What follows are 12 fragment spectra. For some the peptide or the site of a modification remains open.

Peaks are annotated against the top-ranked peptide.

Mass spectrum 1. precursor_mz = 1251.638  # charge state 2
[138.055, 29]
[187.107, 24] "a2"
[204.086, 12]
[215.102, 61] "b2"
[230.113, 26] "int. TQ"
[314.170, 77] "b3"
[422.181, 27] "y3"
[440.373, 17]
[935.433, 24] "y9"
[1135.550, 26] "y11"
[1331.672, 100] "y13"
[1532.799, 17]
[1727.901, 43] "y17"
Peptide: DVVMTQTPVSLPVSLGGQASISC(cam)R - 0.90
Calculated mass: 2501.2618 Da
Neutral mass: 2501.261 Da
Peptide ends: one end was not made by the enzyme

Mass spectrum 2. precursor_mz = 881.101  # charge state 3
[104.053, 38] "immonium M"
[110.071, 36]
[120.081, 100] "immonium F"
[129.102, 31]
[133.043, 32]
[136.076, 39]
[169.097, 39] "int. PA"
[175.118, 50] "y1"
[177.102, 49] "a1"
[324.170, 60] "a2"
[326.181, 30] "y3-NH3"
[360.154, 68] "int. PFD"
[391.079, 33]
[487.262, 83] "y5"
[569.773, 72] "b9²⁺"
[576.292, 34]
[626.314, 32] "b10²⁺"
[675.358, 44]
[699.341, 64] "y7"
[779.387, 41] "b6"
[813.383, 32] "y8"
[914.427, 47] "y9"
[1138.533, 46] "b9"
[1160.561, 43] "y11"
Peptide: (cam)-FFKPAMPFDLMVFVTNPDGSPAR - 0.35
Neutral mass: 2640.281 Da

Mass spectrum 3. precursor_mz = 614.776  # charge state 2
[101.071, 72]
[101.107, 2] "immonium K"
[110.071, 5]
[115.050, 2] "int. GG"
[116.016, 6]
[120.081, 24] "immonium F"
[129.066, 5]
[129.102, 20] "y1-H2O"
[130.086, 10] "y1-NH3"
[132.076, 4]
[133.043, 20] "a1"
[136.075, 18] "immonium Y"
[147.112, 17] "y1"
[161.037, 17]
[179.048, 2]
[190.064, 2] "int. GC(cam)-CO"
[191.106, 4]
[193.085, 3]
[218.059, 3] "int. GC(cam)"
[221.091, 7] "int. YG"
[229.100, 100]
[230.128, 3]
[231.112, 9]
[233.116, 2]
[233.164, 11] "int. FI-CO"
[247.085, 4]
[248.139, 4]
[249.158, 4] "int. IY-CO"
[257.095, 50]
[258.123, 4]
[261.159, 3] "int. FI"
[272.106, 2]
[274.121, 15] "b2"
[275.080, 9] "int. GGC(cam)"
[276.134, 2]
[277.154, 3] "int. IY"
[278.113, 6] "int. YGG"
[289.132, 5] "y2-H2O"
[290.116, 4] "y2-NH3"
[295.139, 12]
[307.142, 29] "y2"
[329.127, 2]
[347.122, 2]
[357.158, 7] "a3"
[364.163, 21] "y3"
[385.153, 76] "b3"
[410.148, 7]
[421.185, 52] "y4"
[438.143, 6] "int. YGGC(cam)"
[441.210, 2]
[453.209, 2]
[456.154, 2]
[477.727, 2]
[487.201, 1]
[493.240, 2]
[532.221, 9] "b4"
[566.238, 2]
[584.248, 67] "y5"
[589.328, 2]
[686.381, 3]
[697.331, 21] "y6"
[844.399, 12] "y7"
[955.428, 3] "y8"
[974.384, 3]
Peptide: C(cam)IQ(-nh3)FIYGGC(cam)K - 0.75
Neutral mass: 1227.537 Da

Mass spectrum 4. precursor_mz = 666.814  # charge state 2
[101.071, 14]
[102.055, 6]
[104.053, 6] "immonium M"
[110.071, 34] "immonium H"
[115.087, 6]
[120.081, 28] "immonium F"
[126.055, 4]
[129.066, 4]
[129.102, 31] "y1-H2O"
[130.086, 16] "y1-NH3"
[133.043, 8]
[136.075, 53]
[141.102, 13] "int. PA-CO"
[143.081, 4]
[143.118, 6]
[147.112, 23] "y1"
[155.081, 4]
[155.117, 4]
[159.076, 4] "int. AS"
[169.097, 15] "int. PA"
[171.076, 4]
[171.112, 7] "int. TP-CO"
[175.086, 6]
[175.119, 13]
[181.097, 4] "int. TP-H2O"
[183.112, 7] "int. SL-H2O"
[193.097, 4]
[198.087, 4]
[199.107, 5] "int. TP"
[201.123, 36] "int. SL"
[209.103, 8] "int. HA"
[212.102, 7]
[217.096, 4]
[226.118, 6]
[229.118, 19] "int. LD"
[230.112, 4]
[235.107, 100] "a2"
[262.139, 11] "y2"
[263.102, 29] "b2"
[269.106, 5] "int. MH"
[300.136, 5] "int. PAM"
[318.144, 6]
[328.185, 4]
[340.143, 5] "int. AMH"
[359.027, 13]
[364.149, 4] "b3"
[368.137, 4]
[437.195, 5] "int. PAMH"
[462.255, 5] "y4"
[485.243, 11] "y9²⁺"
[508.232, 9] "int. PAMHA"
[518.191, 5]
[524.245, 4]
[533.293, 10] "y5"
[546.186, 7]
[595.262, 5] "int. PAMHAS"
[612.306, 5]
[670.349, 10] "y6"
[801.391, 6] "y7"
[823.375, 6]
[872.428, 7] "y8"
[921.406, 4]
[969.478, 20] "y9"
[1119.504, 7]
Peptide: DFTPAMHASLDK - 0.99
Calculated mass: 1331.6180 Da
Neutral mass: 1331.613 Da
Peptide ends: one end was not made by the enzyme

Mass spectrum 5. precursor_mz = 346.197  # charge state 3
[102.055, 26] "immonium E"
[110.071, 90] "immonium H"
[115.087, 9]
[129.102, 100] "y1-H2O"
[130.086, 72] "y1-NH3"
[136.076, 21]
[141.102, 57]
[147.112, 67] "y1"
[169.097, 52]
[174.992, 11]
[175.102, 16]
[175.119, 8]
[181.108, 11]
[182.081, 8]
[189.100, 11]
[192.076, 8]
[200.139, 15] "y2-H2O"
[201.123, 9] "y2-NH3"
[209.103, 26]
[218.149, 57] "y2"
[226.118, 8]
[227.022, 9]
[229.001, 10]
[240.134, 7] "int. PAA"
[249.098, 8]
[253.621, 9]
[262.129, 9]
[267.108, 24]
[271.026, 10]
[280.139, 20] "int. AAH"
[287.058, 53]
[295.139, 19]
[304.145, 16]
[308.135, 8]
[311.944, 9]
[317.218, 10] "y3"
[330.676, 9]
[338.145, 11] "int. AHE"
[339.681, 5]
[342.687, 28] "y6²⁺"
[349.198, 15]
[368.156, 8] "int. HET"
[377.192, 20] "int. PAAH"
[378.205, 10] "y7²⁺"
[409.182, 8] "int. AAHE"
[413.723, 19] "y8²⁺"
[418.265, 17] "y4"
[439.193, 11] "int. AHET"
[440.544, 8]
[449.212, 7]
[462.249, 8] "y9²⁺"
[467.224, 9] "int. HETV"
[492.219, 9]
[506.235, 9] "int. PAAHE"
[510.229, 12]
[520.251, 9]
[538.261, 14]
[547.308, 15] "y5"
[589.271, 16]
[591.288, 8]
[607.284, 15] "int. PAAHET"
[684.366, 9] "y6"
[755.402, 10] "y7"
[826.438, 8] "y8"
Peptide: LPAAHETVAK - 0.99
Calculated mass: 1035.5713 Da
Neutral mass: 1035.569 Da
Peptide ends: one end was not made by the enzyme

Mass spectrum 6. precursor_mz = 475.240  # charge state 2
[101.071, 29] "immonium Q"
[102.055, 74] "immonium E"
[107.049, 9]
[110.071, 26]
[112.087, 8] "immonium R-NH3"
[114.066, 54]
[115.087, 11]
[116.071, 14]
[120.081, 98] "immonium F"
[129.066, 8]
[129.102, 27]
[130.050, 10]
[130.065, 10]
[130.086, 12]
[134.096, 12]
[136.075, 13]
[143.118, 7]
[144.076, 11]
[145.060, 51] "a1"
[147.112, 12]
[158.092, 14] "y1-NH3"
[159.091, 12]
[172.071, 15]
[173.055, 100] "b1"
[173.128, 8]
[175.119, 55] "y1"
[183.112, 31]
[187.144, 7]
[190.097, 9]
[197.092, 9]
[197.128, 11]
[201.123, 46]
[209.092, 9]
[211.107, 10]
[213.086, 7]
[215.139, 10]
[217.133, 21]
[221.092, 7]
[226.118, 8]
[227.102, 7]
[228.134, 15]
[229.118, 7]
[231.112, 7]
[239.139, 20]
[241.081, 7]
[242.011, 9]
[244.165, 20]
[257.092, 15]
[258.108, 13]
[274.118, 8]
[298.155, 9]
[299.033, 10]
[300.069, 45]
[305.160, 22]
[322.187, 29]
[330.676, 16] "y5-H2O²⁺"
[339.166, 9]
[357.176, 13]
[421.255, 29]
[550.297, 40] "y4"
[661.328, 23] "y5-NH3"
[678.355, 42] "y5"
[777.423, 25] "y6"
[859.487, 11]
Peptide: (carb)-EVQFLDR - 0.90
Calculated mass: 948.4665 Da
Neutral mass: 948.465 Da

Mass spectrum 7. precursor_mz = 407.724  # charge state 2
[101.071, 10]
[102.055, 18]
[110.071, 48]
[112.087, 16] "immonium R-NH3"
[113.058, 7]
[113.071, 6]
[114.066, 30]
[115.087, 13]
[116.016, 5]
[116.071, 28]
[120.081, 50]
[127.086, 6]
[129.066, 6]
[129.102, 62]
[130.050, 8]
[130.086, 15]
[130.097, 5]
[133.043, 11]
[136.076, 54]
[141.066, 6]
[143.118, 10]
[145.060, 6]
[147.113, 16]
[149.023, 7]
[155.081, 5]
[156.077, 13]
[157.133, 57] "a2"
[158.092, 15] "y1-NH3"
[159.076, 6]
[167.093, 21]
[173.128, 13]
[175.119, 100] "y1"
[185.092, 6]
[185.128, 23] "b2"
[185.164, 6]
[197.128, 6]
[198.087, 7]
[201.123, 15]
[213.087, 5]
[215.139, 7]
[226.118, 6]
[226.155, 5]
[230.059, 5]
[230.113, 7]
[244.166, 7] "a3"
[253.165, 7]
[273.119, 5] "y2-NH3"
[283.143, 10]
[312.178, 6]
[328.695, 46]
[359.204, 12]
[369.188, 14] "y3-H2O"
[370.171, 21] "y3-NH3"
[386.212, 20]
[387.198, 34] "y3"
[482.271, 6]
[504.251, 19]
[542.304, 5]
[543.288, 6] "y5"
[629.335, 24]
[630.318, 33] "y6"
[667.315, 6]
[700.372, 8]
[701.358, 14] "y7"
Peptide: LASGVPDR - 0.75
Neutral mass: 813.433 Da

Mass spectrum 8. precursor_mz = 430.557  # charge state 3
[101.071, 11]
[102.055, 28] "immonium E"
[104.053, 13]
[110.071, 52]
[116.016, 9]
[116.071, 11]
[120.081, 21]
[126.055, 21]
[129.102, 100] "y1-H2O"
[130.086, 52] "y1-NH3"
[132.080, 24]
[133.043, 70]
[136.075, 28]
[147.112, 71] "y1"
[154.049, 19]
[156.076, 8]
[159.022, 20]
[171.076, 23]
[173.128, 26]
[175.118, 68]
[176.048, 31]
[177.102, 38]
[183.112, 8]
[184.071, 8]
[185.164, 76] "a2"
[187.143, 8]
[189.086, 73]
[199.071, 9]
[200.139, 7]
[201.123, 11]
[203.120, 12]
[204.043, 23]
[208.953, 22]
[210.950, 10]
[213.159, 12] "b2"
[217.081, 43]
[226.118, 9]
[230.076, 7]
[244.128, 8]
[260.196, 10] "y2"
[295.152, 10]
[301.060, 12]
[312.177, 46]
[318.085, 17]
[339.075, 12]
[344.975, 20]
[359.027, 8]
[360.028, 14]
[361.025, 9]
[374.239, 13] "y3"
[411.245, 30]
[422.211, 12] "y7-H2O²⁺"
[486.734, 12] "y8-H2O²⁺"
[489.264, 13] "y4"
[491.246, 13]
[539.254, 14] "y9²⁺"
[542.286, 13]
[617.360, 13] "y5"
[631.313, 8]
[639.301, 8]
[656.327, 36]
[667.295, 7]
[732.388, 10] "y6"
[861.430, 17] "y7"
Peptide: VLSEEDKN(deam)NIK - 0.95; alternatively VLSEEDKNN(deam)IK - 0.05
Calculated mass: 1288.6511 Da
Neutral mass: 1288.649 Da

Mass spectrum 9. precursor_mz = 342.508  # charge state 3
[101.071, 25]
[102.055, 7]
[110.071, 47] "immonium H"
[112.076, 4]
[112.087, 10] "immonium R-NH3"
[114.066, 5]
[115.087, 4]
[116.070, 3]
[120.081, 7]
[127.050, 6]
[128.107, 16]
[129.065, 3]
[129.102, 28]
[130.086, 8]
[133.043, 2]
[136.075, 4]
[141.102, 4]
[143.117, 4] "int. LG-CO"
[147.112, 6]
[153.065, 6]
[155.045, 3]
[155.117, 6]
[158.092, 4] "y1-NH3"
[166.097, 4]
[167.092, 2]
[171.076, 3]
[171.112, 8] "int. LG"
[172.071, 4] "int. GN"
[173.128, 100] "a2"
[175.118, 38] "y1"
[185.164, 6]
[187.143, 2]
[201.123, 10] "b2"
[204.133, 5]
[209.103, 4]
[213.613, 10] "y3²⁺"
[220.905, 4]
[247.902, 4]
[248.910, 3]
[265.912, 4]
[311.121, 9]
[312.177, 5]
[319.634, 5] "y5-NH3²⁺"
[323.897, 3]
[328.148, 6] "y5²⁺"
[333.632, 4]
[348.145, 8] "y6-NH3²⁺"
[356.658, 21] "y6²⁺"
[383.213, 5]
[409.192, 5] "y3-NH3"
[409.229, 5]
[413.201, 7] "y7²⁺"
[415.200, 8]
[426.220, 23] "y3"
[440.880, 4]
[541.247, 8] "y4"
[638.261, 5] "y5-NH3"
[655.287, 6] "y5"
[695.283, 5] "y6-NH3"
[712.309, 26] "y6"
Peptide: TVLGNDGH(cam)R - 0.55
Neutral mass: 1024.502 Da

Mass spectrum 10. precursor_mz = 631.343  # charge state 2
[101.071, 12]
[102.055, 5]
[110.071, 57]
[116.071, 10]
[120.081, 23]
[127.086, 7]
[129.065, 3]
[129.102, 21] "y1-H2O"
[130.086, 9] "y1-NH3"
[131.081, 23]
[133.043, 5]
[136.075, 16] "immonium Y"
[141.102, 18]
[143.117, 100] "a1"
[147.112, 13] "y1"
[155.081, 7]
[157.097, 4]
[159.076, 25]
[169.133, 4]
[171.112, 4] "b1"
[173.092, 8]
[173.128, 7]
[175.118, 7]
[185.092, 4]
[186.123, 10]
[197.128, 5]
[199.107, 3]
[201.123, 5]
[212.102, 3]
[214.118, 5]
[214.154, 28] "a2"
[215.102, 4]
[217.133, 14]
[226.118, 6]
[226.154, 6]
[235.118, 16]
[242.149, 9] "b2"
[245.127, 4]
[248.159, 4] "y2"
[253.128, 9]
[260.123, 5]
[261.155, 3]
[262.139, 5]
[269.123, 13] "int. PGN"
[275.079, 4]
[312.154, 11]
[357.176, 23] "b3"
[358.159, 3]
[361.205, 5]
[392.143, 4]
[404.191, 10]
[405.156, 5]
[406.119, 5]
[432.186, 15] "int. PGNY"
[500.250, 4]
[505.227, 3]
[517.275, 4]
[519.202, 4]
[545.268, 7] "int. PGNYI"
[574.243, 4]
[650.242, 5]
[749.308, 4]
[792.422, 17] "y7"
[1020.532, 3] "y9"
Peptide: (cam)-LADLPGNYITK - 0.75
Neutral mass: 1260.671 Da

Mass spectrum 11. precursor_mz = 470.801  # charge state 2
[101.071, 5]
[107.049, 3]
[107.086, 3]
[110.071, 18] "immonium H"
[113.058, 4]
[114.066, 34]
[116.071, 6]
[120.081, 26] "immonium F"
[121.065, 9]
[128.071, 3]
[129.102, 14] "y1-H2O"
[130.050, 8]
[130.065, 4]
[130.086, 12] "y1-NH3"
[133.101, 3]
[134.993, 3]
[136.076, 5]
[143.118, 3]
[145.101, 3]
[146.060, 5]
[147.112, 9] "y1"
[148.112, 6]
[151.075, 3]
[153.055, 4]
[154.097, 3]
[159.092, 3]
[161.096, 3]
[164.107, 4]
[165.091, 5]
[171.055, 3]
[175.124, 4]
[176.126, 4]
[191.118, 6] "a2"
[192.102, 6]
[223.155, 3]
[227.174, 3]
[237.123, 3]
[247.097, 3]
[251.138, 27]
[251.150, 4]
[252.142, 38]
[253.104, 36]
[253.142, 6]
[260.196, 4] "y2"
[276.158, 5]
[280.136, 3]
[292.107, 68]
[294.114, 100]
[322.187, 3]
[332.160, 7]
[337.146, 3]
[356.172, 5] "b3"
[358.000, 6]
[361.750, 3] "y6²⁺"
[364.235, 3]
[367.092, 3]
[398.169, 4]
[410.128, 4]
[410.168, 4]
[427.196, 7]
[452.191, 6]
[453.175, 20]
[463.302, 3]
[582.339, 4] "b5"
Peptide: FAHLIVLK - 0.65
Neutral mass: 939.587 Da

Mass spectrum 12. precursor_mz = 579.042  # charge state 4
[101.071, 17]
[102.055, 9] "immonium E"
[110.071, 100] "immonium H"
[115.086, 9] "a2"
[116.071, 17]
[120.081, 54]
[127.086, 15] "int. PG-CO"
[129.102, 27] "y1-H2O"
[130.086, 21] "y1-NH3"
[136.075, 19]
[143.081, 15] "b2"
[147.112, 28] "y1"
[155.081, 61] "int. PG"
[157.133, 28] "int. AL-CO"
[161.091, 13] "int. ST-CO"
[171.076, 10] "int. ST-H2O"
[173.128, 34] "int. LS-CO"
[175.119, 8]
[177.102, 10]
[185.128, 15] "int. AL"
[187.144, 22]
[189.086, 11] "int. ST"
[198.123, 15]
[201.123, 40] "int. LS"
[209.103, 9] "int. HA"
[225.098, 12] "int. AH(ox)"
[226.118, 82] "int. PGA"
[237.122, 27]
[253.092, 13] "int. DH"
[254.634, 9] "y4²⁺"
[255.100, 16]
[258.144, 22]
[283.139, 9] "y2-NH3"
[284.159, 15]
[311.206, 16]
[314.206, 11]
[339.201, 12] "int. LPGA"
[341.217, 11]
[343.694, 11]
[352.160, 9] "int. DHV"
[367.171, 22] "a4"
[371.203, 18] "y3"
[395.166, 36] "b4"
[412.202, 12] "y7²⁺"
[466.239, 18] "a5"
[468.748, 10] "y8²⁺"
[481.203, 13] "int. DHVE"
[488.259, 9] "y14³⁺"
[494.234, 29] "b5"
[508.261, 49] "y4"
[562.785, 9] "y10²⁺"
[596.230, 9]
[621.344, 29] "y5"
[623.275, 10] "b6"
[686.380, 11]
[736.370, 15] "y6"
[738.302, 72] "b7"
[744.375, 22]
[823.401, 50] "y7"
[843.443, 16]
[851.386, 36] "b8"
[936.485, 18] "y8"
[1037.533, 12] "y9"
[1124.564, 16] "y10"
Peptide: AADHVEDLPGALSTLSDLHAH(ox)K - 0.70
Neutral mass: 2312.139 Da

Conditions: The sample material stems from Rattus norvegicus. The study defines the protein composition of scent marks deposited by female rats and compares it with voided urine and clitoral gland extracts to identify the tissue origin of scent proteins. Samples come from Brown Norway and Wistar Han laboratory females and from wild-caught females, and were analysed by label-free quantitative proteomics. The peptides come from proteins digested with trypsin.